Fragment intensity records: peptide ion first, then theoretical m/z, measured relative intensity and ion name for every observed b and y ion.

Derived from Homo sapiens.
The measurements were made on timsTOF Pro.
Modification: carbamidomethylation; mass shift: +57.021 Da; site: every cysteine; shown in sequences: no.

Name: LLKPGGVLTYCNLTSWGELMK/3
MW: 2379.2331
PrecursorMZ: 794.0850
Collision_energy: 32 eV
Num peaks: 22
355.270 57 b3
389.763 33 b8^2+
391.237 30 y3
425.710 66 y7^2+
440.287 61 b9^2+
509.345 14 b5
520.280 54 y4
532.776 13 y9^2+
577.301 93 y5
601.834 69 b11^2+
665.434 87 b7
715.397 49 b13^2+
778.519 17 b8
850.413 36 y7
879.566 51 b9
930.987 96 b17^2+
951.460 70 y8
1013.492 39 y18^2+
1042.630 67 b10
1064.544 39 y9
1178.587 31 y10
1338.618 100 y11

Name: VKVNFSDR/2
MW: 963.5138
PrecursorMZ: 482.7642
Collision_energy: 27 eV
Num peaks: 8
228.171 22 b2
327.239 33 b3
377.178 17 y3
524.246 22 y4
638.289 32 y5
737.358 100 y6
790.409 28 b7
865.453 36 y7

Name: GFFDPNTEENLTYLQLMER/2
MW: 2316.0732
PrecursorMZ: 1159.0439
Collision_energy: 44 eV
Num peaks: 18
304.162 42 y2
435.202 100 y3
467.193 52 b4
548.286 86 y4
676.345 33 y5
779.336 37 b7
789.429 57 y6
908.378 12 b8
952.492 80 y7
1037.421 86 b9
1053.540 11 y8
1166.624 24 y9
1264.548 58 b11
1280.667 13 y10
1409.709 24 y11
1528.659 16 b13
1538.752 14 y12
1639.800 24 y13

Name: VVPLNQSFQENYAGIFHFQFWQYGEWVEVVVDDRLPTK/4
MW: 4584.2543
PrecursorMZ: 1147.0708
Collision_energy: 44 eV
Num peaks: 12
345.213 64 y3
409.281 33 b4
614.398 100 y5
651.382 52 b6
729.425 56 y6
844.452 31 y7
943.521 62 y8
1141.658 52 y10
1247.624 72 y20^2+
1422.682 46 b23^2+
1490.727 15 b13
1519.764 33 y24^2+

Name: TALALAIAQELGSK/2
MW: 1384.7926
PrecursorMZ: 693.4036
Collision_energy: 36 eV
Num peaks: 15
234.145 35 y2
286.176 58 b3
291.166 25 y3
357.213 32 b4
404.250 22 y4
470.297 30 b5
533.293 43 y5
541.334 34 b6
661.352 100 y6
732.389 86 y7
845.473 76 y8
916.510 27 y9
1029.594 73 y10
1100.631 46 y11
1213.715 6 y12

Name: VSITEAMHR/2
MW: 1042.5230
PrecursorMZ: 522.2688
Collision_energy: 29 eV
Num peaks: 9
312.178 38 y2
401.239 31 b4
443.218 19 y3
514.255 65 y4
530.282 41 b5
643.298 30 y5
744.346 100 y6
857.430 35 y7
944.462 30 y8

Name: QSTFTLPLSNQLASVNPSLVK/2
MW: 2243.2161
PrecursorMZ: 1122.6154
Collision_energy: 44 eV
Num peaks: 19
446.297 60 y4
464.214 29 b4
543.350 16 y5
565.262 16 b5
657.393 100 y6
678.346 54 b6
756.461 38 y7
843.493 25 y8
914.531 15 y9
975.515 38 b9
1027.615 23 y10
1089.557 33 b10
1155.673 38 y11
1269.716 18 y12
1330.700 6 b12
1356.748 18 y13
1401.737 29 b13
1566.885 62 y15
1679.969 24 y16

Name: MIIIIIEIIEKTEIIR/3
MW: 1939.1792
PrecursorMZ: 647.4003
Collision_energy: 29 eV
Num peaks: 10
245.132 100 b2
471.300 90 b4
501.303 63 y8^2+
678.909 81 y11^2+
735.451 66 y12^2+
791.993 31 y13^2+
848.535 77 y14^2+
888.515 53 y7
1001.599 17 y8
1114.683 29 y9